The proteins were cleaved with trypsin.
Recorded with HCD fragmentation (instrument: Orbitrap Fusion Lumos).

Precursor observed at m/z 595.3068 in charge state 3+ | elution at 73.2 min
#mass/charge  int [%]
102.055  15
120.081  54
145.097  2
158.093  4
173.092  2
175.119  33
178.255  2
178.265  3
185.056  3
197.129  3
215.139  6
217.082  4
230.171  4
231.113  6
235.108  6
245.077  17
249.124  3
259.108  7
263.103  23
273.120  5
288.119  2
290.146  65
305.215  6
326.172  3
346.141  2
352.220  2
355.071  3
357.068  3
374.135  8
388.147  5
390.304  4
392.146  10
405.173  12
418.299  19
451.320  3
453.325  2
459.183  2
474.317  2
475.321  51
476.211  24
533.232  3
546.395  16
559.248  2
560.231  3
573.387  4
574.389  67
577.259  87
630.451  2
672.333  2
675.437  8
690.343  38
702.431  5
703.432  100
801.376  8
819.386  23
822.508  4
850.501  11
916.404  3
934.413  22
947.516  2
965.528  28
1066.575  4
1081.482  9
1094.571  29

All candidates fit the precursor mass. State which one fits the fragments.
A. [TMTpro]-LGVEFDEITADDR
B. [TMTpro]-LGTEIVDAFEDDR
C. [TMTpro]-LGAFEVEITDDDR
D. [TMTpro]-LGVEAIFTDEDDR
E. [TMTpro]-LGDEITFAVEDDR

[TMTpro]-LGVEFDEITADDR, candidate A. Matched b and y ions per candidate: 16 for A, 5 for B, 5 for C, 8 for D and 5 for E.

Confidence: 99%
Annotation: 102.055 = immonium E, 120.081 = immonium F, 145.097 = internal TA-CO, 158.093 = y1-NH3, 173.092 = internal TA, 175.119 = y1, 197.129 = internal IT-H2O, 215.139 = internal IT, 217.082 = internal DE-CO, 235.108 = internal FD-CO, 245.077 = internal DE, 263.103 = internal FD, 273.120 = y2-NH3, 288.119 = internal TAD, 290.146 = y2, 305.215 = whole tag, 374.135 = internal EFD-H2O, 388.147 = y3-NH3, 390.304 = a1, 392.146 = internal EFD, 405.173 = y3, 418.299 = b1, 459.183 = y4-NH3, 475.321 = b2, 476.211 = y4, 546.395 = a3, 559.248 = y5-H2O, 560.231 = y5-NH3, 574.389 = b3, 577.259 = y5, 672.333 = y6-H2O, 675.437 = a4, 690.343 = y6, 703.432 = b4, 801.376 = y7-H2O, 819.386 = y7, 822.508 = a5, 850.501 = b5, 916.404 = y8-H2O, 934.413 = y8, 947.516 = b6-H2O, 965.528 = b6, 1066.575 = a7, 1081.482 = y9, 1094.571 = b7